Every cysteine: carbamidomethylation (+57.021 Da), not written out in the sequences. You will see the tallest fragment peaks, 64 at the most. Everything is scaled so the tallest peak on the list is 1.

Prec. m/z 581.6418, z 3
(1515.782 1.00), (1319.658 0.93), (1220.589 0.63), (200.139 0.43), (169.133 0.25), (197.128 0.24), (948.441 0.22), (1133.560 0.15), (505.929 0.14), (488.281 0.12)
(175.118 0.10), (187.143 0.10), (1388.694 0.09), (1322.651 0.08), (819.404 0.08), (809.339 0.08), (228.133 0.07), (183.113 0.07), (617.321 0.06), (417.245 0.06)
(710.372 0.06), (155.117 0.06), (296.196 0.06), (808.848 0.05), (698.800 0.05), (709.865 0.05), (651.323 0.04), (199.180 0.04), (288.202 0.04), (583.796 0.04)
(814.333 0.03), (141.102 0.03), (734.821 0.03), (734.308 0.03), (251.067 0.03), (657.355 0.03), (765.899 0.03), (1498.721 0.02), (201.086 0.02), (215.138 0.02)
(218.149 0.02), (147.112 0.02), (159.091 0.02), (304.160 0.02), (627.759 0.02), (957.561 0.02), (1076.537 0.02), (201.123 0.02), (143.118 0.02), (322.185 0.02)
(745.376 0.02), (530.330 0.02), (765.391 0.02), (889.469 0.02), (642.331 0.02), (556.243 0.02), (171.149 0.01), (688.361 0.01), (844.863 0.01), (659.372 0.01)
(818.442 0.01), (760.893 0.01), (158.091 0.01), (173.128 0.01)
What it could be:
- NIPVVSGKECEEIIR | 0.98
Mods: only the fixed ones
Mass error: +0.2 ppm
Explained intensity: 75%
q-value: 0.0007
Precursor neutral mass: 1741.904 Da
Cleavage: one end was not made by the enzyme
Residues whose order the peaks leave open: N1-I2, E12-I13
Fragment ions: 175.12 [y1], 288.20 [y2], 530.33 [y4], 659.37 [y5], 819.40 [y6], 948.44 [y7], 1076.54 [y8], 1133.56 [y9], 1220.59 [y10], 1319.66 [y11], 709.87 [y12^2], 1515.78 [y13], 505.93 [y13^3], 228.13 [b2], 158.09 [y1-NH3], 651.32 [y11-H2O^2], 200.14 [a2], 169.13 [int PV-CO], 197.13 [int PV], 296.20 [int PVV], 710.37 [y12^2 isotope]

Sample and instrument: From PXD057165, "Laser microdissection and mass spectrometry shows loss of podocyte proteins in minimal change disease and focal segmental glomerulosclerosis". Species: Homo sapiens. Conditions of this sample: material: kidney glomeruli (laser-microdissected, FFPE biopsy); clinical group: membranous nephropathy. The protease here was trypsin. Analysis was carried out on Q Exactive.